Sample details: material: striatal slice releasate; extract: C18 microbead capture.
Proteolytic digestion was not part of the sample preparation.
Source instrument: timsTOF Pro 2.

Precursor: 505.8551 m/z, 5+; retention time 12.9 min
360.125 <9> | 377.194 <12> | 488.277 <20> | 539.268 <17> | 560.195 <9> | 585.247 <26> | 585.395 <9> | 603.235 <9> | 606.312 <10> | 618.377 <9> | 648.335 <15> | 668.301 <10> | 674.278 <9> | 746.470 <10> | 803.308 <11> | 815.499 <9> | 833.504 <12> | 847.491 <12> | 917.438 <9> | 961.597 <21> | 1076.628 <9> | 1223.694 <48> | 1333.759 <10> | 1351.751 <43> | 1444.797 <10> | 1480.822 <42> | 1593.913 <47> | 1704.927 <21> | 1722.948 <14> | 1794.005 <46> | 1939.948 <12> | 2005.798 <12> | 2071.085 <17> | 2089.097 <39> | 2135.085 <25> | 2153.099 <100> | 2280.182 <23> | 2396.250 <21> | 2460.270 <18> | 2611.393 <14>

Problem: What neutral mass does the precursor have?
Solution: The neutral mass is 2524.239 Da, from (m/z − 1.00728) × 5.

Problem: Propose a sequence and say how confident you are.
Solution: [Acetyl]-SDKPDM[Oxidation]AEIEKFDKSKLKKTE
Confidence in the match: 99%

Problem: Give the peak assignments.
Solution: 360.125 internal PDM[Oxidation]; 377.194 y3; 560.195 internal PDM[Oxidation]AE; 585.247 b5; 618.377 y5; 746.470 y6; 803.308 b7; 815.499 y7-H2O; 833.504 y7; 961.597 y8; 1076.628 y9; 1223.694 y10; 1333.759 y11-H2O; 1480.822 y12; 1593.913 y13; 1704.927 y14-H2O; 1722.948 y14; 1794.005 y15; 2089.097 y18-CH4SO; 2135.085 y18-H2O; 2153.099 y18; 2396.250 y20

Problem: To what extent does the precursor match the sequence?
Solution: Taking 505.8619 as the calculated m/z, the error equals -13.4 ppm.